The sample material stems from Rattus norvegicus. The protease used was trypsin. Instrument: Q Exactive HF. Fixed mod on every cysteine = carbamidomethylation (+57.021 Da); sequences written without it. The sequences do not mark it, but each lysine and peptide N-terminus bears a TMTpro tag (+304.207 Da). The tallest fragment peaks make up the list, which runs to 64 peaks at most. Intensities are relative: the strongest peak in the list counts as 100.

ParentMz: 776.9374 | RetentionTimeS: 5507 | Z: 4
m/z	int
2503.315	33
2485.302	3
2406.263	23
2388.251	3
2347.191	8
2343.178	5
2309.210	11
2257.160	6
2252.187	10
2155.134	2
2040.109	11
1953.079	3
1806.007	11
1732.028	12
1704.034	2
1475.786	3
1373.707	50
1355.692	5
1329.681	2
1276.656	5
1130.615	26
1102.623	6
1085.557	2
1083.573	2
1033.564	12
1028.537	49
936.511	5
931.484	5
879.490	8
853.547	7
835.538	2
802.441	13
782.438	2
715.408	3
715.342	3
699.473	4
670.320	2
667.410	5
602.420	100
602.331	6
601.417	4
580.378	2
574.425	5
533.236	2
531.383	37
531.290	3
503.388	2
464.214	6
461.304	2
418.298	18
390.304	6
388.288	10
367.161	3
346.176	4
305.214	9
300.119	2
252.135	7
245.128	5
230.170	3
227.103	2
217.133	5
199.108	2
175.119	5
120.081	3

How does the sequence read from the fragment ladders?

A precursor at m/z 776.9374 with charge 4+ means a neutral mass of 3103.720 Da.

y ladder, read from the C-terminal end, beginning with water plus a proton (19.018):
y1 175.119: +156.101 = R
y? 531.290: +356.171 = an unassigned stretch
y? 602.331: +71.041 = A
y? 715.408: +113.077 = L/I
y? 802.441: +87.033 = S
y? 931.484: +129.043 = E
y? 1028.537: +97.053 = P
y? 1276.656: +248.119 = perhaps F + T (order unknown)
y? 1373.707: +97.051 = P
y? 1806.007: +432.300 = K(+304.21)
y? 1953.079: +147.072 = F
y? 2040.109: +87.030 = S
y? 2155.134: +115.025 = D
y? 2252.187: +97.053 = P
y? 2309.210: +57.023 = G
y? 2406.263: +97.053 = P
y? 2503.315: +97.052 = P
Spacing between the final y ion and MH+: 601.41 = an unassigned stretch

b ladder as read from the N-terminus, with a proton (1.007) as the base:
b1 418.298: +417.291 = L/I with the terminal +304.21
b2 531.383: +113.085 = L/I
b3 602.420: +71.037 = A
b4 699.473: +97.053 = P
b6 853.547: +154.074 = perhaps G + P (order unknown)
b? 1732.028: +878.481 = an unassigned stretch

Result: LLAPPGPDSFKP<248.119>PESLA<356.171>R, incomplete where a mass is shown. Any L could be I.

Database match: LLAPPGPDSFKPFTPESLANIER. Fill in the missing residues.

- FT: calculated 248.116, observed 248.119
- NIE: calculated 356.170, observed 356.171
Its calculated mass is 3103.720 Da, and the precursor gives 3103.720.

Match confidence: very high, 99%
Peak annotations:
120.081,imm F
175.119,y1
199.108,int(TP)
217.133,int(PF-28)
227.103,int(PE)
245.128,int(PF)
252.135,int(PPG)
300.119,int(PDS)
305.214,whole tag
346.176,int(PFT)
367.161,int(PGPD)
390.304,a1
418.298,b1
464.214,int(PPGPD)
503.388,a2
531.290,y4
531.383,b2
574.425,a3
580.378,int(FK)
602.331,y5
602.420,b3
667.410,int(SFK)
699.473,b4
715.408,y6
782.438,int(DSFK)
802.441,y7
835.538,b6-18
853.547,b6
879.490,int(PDSFK)
931.484,y8
1028.537,y9
1276.656,y11
1355.692,y12-18
1373.707,y12
1704.034,a11
1732.028,b11
1806.007,y13
1953.079,y14
2040.109,y15
2155.134,y16
2252.187,y17
2309.210,y18
2388.251,y19-18
2406.263,y19
2485.302,y20-18
2503.315,y20